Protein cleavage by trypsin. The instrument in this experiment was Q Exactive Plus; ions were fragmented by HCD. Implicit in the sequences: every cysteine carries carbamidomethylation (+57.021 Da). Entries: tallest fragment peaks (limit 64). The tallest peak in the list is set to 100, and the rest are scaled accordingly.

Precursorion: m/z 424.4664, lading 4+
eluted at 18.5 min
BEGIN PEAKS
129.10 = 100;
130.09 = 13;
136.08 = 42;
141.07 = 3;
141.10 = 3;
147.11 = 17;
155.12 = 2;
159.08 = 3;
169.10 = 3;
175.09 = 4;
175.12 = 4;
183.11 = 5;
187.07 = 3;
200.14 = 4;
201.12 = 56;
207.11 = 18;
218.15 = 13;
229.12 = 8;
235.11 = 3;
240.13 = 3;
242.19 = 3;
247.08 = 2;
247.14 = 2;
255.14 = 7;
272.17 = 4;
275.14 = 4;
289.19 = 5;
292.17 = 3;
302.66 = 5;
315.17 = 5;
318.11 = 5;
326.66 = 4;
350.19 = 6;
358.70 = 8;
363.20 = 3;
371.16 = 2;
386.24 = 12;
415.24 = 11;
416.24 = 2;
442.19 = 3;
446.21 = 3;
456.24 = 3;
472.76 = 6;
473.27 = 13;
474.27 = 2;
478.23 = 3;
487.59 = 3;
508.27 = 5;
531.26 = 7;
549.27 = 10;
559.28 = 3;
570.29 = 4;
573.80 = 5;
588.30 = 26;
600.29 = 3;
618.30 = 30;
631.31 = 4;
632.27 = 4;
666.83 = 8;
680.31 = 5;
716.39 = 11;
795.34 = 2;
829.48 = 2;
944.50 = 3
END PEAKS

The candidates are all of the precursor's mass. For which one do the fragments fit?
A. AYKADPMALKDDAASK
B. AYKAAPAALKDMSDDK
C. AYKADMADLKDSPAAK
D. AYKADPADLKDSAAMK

Answer: C
Count the b and y ions that match: 9 for A, 6 for B, 22 for C and 9 for D.

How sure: near certain, 99%
What each peak is:
ion	m/z
y1-H2O	129.10
y2-NH3	201.12
Y immonium	136.08
y6	588.30
a2	207.11
y1	147.11
y2	218.15
y1-NH3	130.09
y5	473.27
y4	386.24
y7	716.39
y8²⁺	415.24
b5	549.27
y13²⁺	666.83
int(DL)	229.12
y7²⁺	358.70
y9²⁺	472.76
y7-NH3²⁺	350.19
y10²⁺	508.27
y3	289.19
y11²⁺	573.80
int(KAD)	315.17
b6	680.31
int(ADM)	318.11
y2-H2O	200.14
y6-H2O	570.29
b5²⁺	275.14
y12²⁺	631.31
int(PA-CO)	141.10
int(PAA)	240.13
y9	944.50
int(YK)	292.17
int(AD)	187.07
int(LK)	242.19
int(KADM)	446.21
b3	363.20
int(YKAD)	478.23
int(AD-CO)	159.08
b2	235.11
int(PA)	169.10
y14³⁺	487.59
y8	829.48
int(DSPA)	371.16
int(DM)	247.08